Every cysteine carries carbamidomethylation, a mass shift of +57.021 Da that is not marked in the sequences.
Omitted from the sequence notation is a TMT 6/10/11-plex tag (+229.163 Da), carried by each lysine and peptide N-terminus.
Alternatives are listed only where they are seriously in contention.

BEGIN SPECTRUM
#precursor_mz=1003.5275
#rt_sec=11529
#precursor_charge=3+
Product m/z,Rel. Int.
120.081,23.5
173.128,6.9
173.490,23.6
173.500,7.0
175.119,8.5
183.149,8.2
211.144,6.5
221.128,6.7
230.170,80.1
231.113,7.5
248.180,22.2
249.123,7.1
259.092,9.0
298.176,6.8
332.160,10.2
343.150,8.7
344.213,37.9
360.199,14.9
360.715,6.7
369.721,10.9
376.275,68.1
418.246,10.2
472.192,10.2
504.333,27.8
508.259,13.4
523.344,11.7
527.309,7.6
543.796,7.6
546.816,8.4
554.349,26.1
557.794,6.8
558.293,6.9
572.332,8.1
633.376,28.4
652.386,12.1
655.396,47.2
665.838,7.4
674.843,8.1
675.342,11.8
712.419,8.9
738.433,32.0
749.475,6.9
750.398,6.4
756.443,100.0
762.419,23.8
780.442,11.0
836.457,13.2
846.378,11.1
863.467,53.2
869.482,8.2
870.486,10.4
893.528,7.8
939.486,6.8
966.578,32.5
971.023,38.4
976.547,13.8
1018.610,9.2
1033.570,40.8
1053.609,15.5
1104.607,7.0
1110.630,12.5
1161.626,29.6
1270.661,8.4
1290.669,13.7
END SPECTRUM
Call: NPLTTPLSGCTFTVEGAGLTEEQK
Posterior probability: 99%
Mods: only the fixed ones
Formula: C125[13C]8H216N30[15N]2O44S
Residues whose order the peaks leave open: P2-L3, P6-L7, T11-V14
Annotation: imm F at 120.081; int. PL-CO at 183.149; int. PL at 211.144; int. TF-CO at 221.128; intact tag at 230.170; int. TF-H2O at 231.113; int. TF at 249.123; int. EE at 259.092; int. PLS at 298.176; b1 at 344.213; y1 at 376.275; y2 at 504.333; y8-H2O^2 at 543.796; b3 at 554.349; y3 at 633.376; b4 at 655.396; b5-H2O at 738.433; b5 at 756.443; y4 at 762.419; y5 at 863.467; b7 at 966.578; y6 at 976.547; y7 at 1033.570; b8 at 1053.609; y8 at 1104.607; b9 at 1110.630; y9 at 1161.626; b10 at 1270.661; y10 at 1290.669

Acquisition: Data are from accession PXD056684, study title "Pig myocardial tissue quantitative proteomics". Source species: Sus scrofa domesticus. Experimental condition: strain: Large White; material: myocardial tissue. The peptides result from digestion with trypsin. The fragmentation method was HCD, and the measurements were made on Orbitrap Fusion.